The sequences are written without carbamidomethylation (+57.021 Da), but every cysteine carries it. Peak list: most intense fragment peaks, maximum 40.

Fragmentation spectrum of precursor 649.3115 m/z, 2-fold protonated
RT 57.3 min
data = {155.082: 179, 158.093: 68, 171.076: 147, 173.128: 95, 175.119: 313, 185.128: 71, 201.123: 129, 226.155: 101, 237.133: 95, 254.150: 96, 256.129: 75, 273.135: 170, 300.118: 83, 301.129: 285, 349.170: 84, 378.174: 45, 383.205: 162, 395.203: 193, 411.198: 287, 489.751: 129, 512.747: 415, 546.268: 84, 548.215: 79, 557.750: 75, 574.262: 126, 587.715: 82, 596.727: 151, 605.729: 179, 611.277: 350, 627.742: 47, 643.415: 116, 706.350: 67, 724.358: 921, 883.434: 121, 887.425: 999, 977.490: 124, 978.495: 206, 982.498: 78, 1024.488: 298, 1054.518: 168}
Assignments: 175.119 = y1 +R | 395.203 = y3 +YG | 611.277 = y5 +SE | 724.358 = y6 +L | 887.425 = y7 +Y | 1024.488 = y8 +H | 512.747 = y8^2 | 411.198 = b4 | 574.262 = b5 +Y | 158.093 = y1-NH3 | 378.174 = y3-NH3 | 706.350 = y6-H2O | 256.129 = b3-H2O | 383.205 = a4 | 546.268 = a5 | 173.128 = internal-LS-CO | 201.123 = internal-LS | 237.133 = internal-VH | 273.135 = internal-HY-CO | 301.129 = internal-HY
Top candidate: SSVHYLSEYGR
Match probability: 99%
Not ruled out: n/a
PTMs: none
Mass error: -1.1 ppm
Share of listed intensity explained: 69%
Backbone bonds with an ion: 6 of 10
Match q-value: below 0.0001
Taxon: Ruegeria pomeroyi

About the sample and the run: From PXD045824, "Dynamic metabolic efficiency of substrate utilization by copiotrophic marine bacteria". The study covers Alteromonas macleodii and Ruegeria pomeroyi DSS-3. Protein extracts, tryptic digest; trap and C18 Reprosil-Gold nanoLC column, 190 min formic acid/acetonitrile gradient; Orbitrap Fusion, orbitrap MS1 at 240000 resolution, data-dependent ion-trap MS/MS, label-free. Sample conditions: strain: DSS-3; material: cells; medium: acetate. Peptides were generated by digestion with trypsin. Instrument for these spectra: Orbitrap Fusion.